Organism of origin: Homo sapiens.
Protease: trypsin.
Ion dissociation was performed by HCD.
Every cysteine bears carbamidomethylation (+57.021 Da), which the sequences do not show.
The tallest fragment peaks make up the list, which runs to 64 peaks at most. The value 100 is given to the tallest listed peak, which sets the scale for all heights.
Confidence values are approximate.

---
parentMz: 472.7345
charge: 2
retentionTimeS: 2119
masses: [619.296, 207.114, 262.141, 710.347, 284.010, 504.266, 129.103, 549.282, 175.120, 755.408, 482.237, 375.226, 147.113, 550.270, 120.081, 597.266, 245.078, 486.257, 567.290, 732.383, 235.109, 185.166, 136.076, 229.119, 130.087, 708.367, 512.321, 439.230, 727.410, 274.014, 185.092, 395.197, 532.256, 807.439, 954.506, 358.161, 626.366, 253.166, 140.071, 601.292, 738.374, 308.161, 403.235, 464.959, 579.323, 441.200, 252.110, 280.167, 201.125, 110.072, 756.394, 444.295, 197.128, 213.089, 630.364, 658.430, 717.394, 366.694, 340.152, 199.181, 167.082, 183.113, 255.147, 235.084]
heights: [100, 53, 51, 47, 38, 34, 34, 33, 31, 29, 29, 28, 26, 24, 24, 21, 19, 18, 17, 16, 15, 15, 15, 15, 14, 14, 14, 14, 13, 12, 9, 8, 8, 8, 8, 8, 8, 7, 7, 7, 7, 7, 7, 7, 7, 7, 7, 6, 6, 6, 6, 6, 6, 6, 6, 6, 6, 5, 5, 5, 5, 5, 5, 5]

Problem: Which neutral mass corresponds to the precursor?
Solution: The calculation (m/z − 1.00728) × 2 returns 943.454 Da.

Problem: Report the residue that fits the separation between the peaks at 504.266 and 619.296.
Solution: Gap 115.030: aspartate (D), residue mass 115.027.

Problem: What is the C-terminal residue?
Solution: Lysine, symbol K.

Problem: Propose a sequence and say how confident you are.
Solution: [Gln->pyro-Glu]-QTLDELDK - 0.99

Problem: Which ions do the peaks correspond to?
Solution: 129.103 -> y(1)-18; 130.087 -> y(1)-17; 147.113 -> y(1); 185.092 -> a(2); 213.089 -> b(2); 262.141 -> y(2); 308.161 -> b(3)-18; 340.152 -> int. LDE-18; 358.161 -> int. LDE; 366.694 -> y(6)^2; 375.226 -> y(3); 441.200 -> b(4); 486.257 -> y(4)-18; 504.266 -> y(4); 601.292 -> y(5)-18; 619.296 -> y(5); 732.383 -> y(6)

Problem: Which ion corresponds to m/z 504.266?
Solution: The peak at m/z 504.266 comes from y(4), that is, the last 4 residues (ELDK), charge 1+.

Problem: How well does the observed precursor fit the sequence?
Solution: Taking 472.7322 as the calculated m/z, the error equals +4.9 ppm.

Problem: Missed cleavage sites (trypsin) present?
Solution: The peptide contains none.